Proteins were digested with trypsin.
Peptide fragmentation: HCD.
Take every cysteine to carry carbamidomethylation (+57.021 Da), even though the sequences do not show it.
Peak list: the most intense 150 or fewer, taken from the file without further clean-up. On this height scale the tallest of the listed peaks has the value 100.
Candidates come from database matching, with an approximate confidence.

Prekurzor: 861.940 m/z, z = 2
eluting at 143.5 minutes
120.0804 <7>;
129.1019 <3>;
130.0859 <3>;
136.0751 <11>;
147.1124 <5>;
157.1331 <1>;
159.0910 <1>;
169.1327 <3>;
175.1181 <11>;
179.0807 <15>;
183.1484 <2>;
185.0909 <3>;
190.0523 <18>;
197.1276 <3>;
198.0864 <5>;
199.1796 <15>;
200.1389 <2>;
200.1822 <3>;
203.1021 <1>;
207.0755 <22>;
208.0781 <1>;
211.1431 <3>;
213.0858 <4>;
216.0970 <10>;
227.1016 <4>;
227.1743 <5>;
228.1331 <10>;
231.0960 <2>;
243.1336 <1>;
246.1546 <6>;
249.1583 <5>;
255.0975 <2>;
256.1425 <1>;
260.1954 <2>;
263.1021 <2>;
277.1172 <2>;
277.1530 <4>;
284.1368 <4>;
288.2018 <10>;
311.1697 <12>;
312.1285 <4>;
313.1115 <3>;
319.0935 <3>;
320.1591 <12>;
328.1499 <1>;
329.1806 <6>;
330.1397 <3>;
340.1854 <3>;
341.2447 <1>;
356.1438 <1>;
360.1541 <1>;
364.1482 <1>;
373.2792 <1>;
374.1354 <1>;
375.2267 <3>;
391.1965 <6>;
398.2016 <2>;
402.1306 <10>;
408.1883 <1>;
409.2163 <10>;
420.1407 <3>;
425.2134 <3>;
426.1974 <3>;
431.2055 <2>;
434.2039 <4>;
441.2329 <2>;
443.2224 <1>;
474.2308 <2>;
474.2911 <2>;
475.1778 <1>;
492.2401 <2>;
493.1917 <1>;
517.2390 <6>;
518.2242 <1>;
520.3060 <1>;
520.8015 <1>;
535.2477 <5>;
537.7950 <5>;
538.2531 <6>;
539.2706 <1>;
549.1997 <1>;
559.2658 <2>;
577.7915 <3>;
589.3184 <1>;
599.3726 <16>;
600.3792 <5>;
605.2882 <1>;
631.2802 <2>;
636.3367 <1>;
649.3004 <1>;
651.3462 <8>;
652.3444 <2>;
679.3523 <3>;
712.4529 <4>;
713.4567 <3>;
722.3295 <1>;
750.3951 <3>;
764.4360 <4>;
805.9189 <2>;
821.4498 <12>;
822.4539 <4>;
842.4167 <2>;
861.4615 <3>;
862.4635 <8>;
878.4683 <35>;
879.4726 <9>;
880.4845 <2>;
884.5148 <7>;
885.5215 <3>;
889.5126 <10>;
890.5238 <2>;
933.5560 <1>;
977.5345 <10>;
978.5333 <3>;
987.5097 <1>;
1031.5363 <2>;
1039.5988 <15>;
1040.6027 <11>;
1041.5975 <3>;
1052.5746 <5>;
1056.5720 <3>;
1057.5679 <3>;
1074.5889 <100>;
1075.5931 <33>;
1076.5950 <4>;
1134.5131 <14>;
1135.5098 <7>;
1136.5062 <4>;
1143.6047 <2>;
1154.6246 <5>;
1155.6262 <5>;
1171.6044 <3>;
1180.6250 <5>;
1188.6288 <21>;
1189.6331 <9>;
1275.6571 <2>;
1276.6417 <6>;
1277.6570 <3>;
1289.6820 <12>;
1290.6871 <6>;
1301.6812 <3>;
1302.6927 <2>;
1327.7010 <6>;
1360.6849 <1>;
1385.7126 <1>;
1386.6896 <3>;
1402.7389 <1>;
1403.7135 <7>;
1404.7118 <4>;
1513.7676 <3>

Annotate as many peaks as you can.
1074.5889 is y10, 878.4683 is y8, 1075.5931 is y10 iso1, 207.0755 is b1, 1188.6288 is y11, 199.1796 is internal LL-CO, 179.0807 is a1, 311.1697 is internal NPV, 821.4498 is y7, 320.1591 is b2, 1289.6820 is y12, 175.1181 is y1, 136.0751 is immonium Y, 409.2163 is y3, 216.0970 is internal NT, 228.1331 is internal LN, 977.5345 is y9, 879.4726 is y8 iso1, 1189.6331 is y11 iso1, 651.3462 is y5, 1403.7135 is y13, 246.1546 is y2, 538.2531 is y4, 329.1806 is internal LNT, 517.2390 is b4-H2O, 1290.6871 is y12 iso1, 537.7950 is y10++, 535.2477 is b4, 227.1743 is internal LL, 198.0864 is internal NT-H2O, 822.4539 is y7 iso1, 1076.5950 is y10 iso2, 434.2039 is b3, 764.4360 is y6, 1404.7118 is y13 iso1, 312.1285 is internal NTN-H2O, 1386.6896 is y13-NH3, 169.1327 is internal PV-CO, 750.3951 is y14-NH3++, 1057.5679 is y10-NH3, 1171.6044 is y11-NH3, 330.1397 is internal NTN, 978.5333 is y9 iso1, 1056.5720 is y10-H2O, 200.1822 is internal LL-CO iso1, 197.1276 is internal PV, 652.3444 is y5 iso1, 631.2802 is b5-H2O, 200.1389 is internal LN-CO, 649.3004 is b5, 636.3367 is y12-H2O++, 518.2242 is b4-NH3, 443.2224 is internal LNTN, 364.1482 is internal EYA, 1385.7126 is y13-H2O, 208.0781 is b1 iso1, 243.1336 is internal LE

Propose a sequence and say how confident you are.
  (carb)-YLNTNPVGGLLEYAR [99%]

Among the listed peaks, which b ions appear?
b1, b2, b3, b4 and b5.